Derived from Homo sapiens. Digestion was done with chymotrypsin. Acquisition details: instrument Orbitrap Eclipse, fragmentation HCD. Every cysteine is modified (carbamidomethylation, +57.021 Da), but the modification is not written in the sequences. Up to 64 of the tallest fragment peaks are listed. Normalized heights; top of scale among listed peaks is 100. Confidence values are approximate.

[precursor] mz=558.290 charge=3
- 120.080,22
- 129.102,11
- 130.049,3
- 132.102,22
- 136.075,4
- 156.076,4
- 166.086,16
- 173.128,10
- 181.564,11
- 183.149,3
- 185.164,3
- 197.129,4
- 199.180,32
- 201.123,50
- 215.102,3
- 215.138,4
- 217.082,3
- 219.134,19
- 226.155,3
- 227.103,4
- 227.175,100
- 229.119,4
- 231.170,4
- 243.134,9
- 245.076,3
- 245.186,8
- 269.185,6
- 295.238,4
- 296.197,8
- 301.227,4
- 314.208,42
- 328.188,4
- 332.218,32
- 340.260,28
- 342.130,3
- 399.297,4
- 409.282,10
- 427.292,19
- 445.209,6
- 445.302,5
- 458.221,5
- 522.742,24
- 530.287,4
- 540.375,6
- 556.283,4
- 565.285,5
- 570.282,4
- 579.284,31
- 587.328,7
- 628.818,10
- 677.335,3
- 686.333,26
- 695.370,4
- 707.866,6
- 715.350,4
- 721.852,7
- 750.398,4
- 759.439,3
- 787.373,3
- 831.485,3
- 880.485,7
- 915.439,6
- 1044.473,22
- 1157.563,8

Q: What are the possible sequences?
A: AKGHYTEGAELVDAVL
Confidence in the match: very high, 99%
Other contenders: -

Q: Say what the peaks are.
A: b11++ (579.284), b13++ (686.333), b10++ (522.742), b3-H2O++ (120.080), b10 (1044.473), y1 (132.102), b12++ (628.818), b11 (1157.563), b14++ (721.852), b9 (915.439), b9++ (458.221), y2 (231.170), b11-H2O++ (570.282), int. LVD (328.188), imm. Y (136.075), b13-H2O++ (677.335), b7 (787.373)

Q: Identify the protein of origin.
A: Tubulin beta-4A chain (TUBB4A, P04350), residues 102 to 117; it is shared, with other genes numbering 1.

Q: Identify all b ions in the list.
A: b7, b9, b10, b11, b12, b13 and b14.